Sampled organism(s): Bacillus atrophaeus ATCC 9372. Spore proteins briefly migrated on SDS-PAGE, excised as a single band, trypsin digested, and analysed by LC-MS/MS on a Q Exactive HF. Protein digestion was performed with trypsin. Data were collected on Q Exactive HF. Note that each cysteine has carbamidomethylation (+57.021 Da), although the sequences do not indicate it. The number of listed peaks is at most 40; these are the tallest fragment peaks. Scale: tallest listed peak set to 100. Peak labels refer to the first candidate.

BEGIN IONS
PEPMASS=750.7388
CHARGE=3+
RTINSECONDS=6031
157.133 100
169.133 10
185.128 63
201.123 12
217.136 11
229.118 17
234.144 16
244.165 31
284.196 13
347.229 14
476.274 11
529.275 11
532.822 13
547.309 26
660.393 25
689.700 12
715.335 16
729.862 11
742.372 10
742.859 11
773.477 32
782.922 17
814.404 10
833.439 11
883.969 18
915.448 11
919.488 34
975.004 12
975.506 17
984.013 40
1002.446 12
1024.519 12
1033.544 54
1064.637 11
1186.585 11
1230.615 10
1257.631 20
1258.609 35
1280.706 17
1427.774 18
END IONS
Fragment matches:
- 234.14: y2
- 347.23: y3
- 476.27: y4
- 547.31: y5
- 660.39: y6
- 773.48: y7
- 1064.64: y9
- 532.82: y9++
- 1280.71: y11
- 1427.77: y12
- 782.92: y13++
- 833.44: y14++
- 883.97: y15++
- 919.49: y16++
- 984.01: y17++
- 1033.54: y18++
- 185.13: b2
- 284.20: b3
- 975.00: y17-H2O++
- 157.13: a2
- 201.12: int. LS
- 229.12: int. VE
- 975.51: y17-H2O++ 13C
Peptide matches:
#1 AIVEATTHFTDYKLIAELSK (99%)
Mods: none | Elemental formula: C103H164N24O32 | Error: +0.1 ppm | Intensity explained: 71% | Backbone bonds with an ion: 15 of 19 | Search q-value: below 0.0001 | Protein match: Pyridoxal 5'-phosphate synthase subunit PdxS (pdxS, A0ABN3ZF65) | Location: 250-269